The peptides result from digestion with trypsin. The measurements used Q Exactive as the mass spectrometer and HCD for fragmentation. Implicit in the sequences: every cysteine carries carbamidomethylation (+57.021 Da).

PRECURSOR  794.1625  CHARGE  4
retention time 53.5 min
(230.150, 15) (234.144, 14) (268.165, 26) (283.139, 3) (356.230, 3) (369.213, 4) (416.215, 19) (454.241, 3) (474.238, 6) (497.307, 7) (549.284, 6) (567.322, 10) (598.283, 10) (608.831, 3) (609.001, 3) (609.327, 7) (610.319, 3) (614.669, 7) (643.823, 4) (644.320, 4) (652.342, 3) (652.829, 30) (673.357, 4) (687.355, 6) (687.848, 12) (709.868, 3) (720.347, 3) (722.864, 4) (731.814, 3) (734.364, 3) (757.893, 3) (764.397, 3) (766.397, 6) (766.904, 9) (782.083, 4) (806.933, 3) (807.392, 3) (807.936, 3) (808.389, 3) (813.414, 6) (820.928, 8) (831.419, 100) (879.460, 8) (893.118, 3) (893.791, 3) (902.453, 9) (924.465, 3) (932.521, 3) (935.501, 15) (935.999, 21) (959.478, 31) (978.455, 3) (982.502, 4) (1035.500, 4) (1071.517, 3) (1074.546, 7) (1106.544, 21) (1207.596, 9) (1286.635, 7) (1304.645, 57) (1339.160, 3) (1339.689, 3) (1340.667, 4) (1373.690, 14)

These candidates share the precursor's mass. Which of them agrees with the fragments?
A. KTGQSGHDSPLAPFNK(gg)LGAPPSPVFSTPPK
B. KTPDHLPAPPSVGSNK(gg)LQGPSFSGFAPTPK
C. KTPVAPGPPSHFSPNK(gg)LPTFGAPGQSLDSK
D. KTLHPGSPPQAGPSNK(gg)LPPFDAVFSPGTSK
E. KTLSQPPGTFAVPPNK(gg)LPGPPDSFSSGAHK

Answer: C

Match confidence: 99%
Peak annotations:
230.15 b2
234.14 y2
268.17 PVA internal
283.14 PGQ internal
356.23 K(gg)L internal
369.21 TPVA internal
416.22 y8++
454.24 PNK(gg) internal
497.31 b5
549.28 y5
567.32 PNK(gg)L internal
598.28 PGQSLD internal
608.83 b12++
643.82 b13-NH3++
644.32 y13-NH3++
652.34 b13++
652.83 y13++
734.36 y7
757.89 b15++
813.41 y8-H2O
831.42 y8
893.12 y25+++
902.45 y9
932.52 b10
935.50 b17++
936.00 y17++
959.48 y10
1106.54 y11
1207.60 y12
1286.64 b13-NH3
1304.65 y13
1339.16 y25++